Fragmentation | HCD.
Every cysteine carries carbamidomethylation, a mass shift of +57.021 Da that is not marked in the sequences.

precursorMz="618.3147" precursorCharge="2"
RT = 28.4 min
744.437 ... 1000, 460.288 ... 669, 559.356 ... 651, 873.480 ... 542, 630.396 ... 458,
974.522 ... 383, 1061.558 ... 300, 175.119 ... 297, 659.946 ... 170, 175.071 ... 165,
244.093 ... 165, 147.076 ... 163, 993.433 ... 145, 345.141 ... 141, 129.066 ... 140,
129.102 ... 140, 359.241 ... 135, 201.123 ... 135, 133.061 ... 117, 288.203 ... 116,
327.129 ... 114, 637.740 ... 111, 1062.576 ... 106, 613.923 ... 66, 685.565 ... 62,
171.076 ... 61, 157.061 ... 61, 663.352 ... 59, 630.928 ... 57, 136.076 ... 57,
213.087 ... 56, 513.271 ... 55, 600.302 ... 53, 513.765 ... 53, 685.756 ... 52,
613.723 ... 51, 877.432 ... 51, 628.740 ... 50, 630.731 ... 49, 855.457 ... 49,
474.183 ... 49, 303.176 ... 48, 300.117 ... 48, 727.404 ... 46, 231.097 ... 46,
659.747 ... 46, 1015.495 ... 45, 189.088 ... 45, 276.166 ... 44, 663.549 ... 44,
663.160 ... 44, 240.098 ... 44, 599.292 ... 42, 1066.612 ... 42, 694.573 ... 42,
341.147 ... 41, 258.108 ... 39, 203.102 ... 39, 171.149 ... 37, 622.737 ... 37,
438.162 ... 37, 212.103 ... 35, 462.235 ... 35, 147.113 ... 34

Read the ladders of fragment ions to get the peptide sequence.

Precursor neutral mass is 1234.615 Da (m/z 618.3147, charge state 2+).

Reading from the C-terminal end, the y series starts at water plus a proton (19.018):
y1 175.119: +156.101 = R
y2 288.203: +113.084 = L/I
y3 359.241: +71.038 = A
y4 460.288: +101.047 = T
y5 559.356: +99.068 = V
y6 630.396: +71.040 = A
y7 744.437: +114.041 = N
y8 873.480: +129.043 = E
y9 974.522: +101.042 = T
y10 1061.558: +87.036 = S
The gap from the last y ion to the whole peptide (MH+) is 174.06, which corresponds to maybe S + S

Together the steps give {174.06}STENAVTALR, with each open stretch written as its mass. L stands for leucine or isoleucine, which have the same mass.

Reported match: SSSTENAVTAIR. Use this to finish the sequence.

SS weighs 174.064, for the gap of 174.06.
Total: 1234.615 Da calculated, 1234.615 Da from the precursor.

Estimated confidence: very strong
Ions assigned:
147.076 → a2
157.061 → b2-H2O
171.076 → internal ST-H2O
175.071 → b2
175.119 → y1
189.088 → internal ST
201.123 → internal VT
203.102 → internal TE-CO
213.087 → internal TE-H2O
231.097 → internal TE
244.093 → b3-H2O
288.203 → y2
345.141 → b4-H2O
359.241 → y3
460.288 → y4
474.183 → b5-H2O
559.356 → y5
630.396 → y6
727.404 → y7-NH3
744.437 → y7
873.480 → y8
974.522 → y9
1061.558 → y10